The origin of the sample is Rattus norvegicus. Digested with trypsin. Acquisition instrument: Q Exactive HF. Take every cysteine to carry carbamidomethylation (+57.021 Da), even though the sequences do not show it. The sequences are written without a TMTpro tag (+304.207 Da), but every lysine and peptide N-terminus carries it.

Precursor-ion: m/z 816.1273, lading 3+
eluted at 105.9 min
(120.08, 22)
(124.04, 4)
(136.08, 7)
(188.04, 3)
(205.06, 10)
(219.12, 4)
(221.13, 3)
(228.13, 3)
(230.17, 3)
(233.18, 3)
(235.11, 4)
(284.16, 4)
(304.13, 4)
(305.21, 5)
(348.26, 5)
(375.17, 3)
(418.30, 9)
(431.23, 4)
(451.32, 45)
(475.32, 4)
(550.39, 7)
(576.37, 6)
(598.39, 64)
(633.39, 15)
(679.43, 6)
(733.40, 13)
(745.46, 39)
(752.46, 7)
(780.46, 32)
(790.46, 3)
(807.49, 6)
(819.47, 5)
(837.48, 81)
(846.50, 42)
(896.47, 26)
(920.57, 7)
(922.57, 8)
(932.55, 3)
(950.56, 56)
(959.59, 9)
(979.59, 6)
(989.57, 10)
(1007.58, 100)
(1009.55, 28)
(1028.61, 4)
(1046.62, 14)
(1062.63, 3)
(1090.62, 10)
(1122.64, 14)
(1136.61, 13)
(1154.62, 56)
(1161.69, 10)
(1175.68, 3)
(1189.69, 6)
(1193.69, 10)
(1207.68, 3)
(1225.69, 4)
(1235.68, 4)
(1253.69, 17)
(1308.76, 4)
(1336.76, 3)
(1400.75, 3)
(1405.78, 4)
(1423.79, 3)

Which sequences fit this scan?
LGTGFGLGM(+15.99)VFSLTFFK (99%)

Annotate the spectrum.
y1	451.32
y2	598.39
y3	745.46
y4	846.50
y5	959.59
y6	1046.62
y7	1193.69
b1	418.30
b2	475.32
b3	576.37
b4	633.39
b5	780.46
b6	837.48
b7	950.56
b8	1007.58
b9	1154.62
b10	1253.69
b11	1400.75
y6-H2O	1028.61
y7-H2O	1175.68
b6-H2O	819.47
b7-H2O	932.55
b8-H2O	989.57
b9-CH4SO	1090.62
b9-H2O	1136.61
b10-CH4SO	1189.69
b10-H2O	1235.68
b11-CH4SO	1336.76
b12-CH4SO	1423.79
a5	752.46
a7	922.57
a8	979.59
a10	1225.69
internal GM(+15.99)	205.06
internal GLG	228.13
internal FS	235.11
internal GM(+15.99)V	304.13
internal GLGM(+15.99)	375.17
Imm-F	120.08
intact tag	305.21

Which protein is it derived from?
MICOS complex subunit Mic10 (Micos10, B2RYW8), residues 21 to 37.

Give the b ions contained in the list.
b1, b2, b3, b4, b5, b6, b7, b8, b9, b10 and b11.